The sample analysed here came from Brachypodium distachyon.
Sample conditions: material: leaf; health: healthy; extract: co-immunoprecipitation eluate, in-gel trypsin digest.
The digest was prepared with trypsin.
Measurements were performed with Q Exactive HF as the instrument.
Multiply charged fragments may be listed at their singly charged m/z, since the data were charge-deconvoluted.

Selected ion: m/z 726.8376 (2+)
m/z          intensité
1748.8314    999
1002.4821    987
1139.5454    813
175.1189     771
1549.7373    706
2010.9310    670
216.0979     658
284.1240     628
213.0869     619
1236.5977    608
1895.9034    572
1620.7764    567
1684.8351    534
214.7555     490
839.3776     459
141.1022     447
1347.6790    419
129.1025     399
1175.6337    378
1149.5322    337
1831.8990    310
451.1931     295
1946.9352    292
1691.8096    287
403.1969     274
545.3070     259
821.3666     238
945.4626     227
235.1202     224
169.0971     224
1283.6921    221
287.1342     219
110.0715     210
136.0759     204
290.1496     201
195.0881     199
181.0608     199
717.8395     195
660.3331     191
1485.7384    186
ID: (ac)-SSPHGGLDDQIER
Assignment confidence: 0.99
Lower-ranked matches: -
Mods: acetylation on the N-terminus | Chemical formula: C59H93N19O24 | Theoretical neutral mass: 1451.6641 Da | Explained intensity: 29% | Bond coverage: 7 of 12 | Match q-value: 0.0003 | From protein: Serine/threonine-protein phosphatase (LOC100827255, I1GLY6) | Protein positions: 2-14 | Measured neutral mass: 1451.661 Da | Residues whose order the peaks leave open: S1-S2, G6-D8, Q10-E12
Peak labels: 110.0715 = imm. H, 175.1189 = y1, 287.1342 = y2-NH3, 451.1931 = b4, 545.3070 = y4, 660.3331 = y5, 717.8395 = p-H2O²⁺, 945.4626 = y8, 1002.4821 = y9, 1139.5454 = y10, 1236.5977 = y11